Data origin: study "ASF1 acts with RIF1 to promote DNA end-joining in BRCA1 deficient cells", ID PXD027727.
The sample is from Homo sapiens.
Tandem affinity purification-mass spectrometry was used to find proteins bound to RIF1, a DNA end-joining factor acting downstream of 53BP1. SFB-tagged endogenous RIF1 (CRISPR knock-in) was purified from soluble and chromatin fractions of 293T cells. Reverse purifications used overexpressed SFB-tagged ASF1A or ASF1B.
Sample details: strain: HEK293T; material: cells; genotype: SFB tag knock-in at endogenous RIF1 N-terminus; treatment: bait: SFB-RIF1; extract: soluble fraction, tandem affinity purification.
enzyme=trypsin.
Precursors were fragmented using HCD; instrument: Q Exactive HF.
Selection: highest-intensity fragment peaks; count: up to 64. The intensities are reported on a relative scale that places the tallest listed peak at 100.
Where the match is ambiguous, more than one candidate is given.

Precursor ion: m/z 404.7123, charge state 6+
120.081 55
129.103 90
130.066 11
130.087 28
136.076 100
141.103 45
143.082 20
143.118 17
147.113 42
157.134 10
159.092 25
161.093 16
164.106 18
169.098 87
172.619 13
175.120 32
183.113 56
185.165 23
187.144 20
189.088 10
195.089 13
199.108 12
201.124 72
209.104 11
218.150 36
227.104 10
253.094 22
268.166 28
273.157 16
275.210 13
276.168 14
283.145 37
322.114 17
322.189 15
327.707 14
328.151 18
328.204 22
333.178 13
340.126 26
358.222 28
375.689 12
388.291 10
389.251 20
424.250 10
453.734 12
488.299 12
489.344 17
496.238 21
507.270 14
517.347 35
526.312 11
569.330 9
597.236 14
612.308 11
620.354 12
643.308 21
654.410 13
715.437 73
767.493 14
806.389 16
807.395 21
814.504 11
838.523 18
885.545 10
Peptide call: KSGVSDHWALDDHHALHLTRK (confidence 0.90)
Modifications: none | Elemental formula: C106H163N35O31 | Explained intensity: 20% | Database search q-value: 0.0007 | Protein: Methylcrotonoyl-CoA carboxylase beta chain, mitochondrial (MCCC2, Q9HCC0) | Protein positions: 269-289 | Species: Homo sapiens | Precursor neutral mass: 2422.230 Da
Ion assignments:
- 129.103: y1-H2O
- 130.087: y1-NH3
- 147.113: y1
- 159.092: immonium W
- 199.108: b2-NH3
- 273.157: b3
- 327.707: y5²⁺
- 488.299: y8²⁺
- 517.347: y4
- 654.410: y5
- 767.493: y6
- 838.523: y7